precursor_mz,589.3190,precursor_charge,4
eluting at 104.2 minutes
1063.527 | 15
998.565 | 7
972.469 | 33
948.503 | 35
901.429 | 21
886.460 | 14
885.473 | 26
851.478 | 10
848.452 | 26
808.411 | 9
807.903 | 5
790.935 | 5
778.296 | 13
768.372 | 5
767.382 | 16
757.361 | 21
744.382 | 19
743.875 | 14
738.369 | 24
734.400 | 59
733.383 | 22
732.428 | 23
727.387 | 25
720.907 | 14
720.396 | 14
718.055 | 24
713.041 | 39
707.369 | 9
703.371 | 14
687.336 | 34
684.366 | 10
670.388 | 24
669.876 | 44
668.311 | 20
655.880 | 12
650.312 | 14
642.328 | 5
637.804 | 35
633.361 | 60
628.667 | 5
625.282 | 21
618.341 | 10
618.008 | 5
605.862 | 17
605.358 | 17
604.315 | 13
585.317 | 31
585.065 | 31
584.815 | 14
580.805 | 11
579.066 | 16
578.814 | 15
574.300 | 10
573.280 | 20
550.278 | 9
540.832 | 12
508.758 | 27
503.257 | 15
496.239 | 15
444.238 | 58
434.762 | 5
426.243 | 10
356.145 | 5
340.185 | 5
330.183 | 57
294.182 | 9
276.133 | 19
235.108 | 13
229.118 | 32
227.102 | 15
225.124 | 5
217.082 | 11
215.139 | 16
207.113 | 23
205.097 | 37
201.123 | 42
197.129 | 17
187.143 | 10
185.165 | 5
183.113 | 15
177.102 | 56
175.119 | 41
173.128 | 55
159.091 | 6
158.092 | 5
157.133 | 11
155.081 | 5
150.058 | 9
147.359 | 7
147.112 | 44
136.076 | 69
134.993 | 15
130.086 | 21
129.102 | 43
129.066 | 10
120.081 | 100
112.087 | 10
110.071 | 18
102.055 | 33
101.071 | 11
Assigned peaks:
- 175.119: y1 +R
- 503.257: y4 +AQE
- 330.183: y5^2 +R
- 444.238: y7^2 +LD
- 508.758: y8^2 +E
- 573.280: y9^2 +E
- 637.804: y10^2 +E
- 687.336: y11^2 +V
- 743.875: y12^2 +L
- 807.903: y13^2 +Q
- 628.667: y15^3 +RI
- 201.123: b2 +SL
- 434.762: b7^2
- 540.832: b9^2 +LV
- 605.358: b10^2 +E
- 669.876: b11^2 +E
- 734.400: b12^2 +E
- 790.935: b13^2 +L
- 848.452: b14^2 +D
- 618.008: b15^3 +R
- 684.366: b17^3 +AQ
- 727.387: b18^3 +E
- 158.092: y1-NH3
- 642.328: y5-NH3
- 757.361: y6-NH3
- 183.113: b2-H2O
- 851.478: b7-NH3
- 426.243: b7-NH3^2
- 173.128: a2
- 584.815: p-H2O^4
- 585.065: p-NH3^4
- 101.071: Q immonium
- 102.055: E immonium
- 112.087: R-NH3 immonium
- 585.317: p-NH3^4 iso1
- 605.862: b10^2 iso1
- 618.341: b15^3 iso1
- 744.382: y12^2 iso1
- 808.411: y13^2 iso1
Peptide candidates:
  SLNRRIQLVEEELDRAQER	99%
Chemical formula: C97H168N34O34
Error: +0.3 ppm
Measured neutral mass: 2353.247 Da
Order not fixed by the main ion series: S1-L2, N3-R4, R5-I6, A16-Q17

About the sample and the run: Biological source: Homo sapiens. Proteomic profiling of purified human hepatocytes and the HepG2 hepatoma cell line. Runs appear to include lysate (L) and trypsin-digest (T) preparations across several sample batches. Recorded for this sample: method: Q Exactive, LC-MS/MS. Spectra were acquired by HCD fragmentation.